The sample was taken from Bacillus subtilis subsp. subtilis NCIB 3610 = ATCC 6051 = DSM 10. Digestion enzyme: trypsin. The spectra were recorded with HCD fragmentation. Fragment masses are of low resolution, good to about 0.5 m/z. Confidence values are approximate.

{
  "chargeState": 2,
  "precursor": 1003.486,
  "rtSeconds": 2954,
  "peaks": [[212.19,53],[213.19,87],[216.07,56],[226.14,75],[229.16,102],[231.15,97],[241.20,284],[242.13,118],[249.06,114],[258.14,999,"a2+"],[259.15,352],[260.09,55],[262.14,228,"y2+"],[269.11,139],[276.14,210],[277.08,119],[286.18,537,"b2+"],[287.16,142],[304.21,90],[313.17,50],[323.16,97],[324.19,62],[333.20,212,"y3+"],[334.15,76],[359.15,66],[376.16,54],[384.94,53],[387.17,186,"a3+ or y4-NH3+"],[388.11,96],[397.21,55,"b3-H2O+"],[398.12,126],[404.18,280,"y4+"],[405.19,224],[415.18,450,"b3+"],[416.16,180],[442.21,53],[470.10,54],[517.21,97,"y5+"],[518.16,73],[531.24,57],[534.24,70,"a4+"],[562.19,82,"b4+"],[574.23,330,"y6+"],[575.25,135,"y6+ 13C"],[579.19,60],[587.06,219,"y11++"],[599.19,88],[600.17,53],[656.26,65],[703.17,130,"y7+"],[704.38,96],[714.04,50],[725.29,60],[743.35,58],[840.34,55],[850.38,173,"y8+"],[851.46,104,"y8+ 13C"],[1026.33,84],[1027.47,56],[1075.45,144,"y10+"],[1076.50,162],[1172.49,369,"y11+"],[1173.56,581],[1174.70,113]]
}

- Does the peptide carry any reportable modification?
  Nope.

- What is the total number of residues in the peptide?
  Peptide length = 18 residues.

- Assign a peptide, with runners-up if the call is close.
  WVEFQSGPPQFEGLAADK
Match confidence: very strong

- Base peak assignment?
  The signal at m/z 258.14 corresponds to a2+, namely the first 2 residues (WV), charge 1+, minus CO.

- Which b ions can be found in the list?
  b2, b3 and b4.

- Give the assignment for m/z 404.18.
  The identity of the m/z 404.18 peak is y4+: the last 4 residues (AADK), charge 1+.